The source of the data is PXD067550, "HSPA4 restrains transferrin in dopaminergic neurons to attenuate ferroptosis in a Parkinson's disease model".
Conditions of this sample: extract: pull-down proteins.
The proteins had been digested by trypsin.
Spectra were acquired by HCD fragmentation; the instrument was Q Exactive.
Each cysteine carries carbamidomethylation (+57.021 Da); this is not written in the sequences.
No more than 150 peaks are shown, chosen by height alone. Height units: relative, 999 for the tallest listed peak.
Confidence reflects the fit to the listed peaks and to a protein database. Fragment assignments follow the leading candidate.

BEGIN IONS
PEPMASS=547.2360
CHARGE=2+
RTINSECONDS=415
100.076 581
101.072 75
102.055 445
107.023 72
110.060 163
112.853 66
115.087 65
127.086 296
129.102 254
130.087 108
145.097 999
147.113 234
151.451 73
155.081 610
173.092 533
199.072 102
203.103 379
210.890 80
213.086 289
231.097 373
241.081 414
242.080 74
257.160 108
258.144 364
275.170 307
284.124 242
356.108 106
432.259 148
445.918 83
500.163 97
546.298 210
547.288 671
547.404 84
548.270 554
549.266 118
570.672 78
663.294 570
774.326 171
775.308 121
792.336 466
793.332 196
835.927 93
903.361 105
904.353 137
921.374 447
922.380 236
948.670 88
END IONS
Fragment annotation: 147.11 y1, 275.17 y2, 663.29 y6, 792.34 y7, 921.37 y8, 173.09 b2, 129.10 y1-18, 130.09 y1-17, 257.16 y2-18, 258.14 y2-17, 774.33 y7-18, 775.31 y7-17, 903.36 y8-18, 904.35 y8-17, 155.08 b2-18, 284.12 b3-18, 145.10 a2, 203.10 internal TE-28, 213.09 internal TE-18, 231.10 internal TE, 101.07 imm Q, 102.06 imm E, 793.33 y7 13C, 922.38 y8 13C
Possible sequences:
1. ATEEDGSEQK (prob. 0.99)
Molecular formula: C42H68N12O22
Mass error: +0.3 ppm
Cleavages seen: 5 of 9
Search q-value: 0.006
Observed mass: 1092.457 Da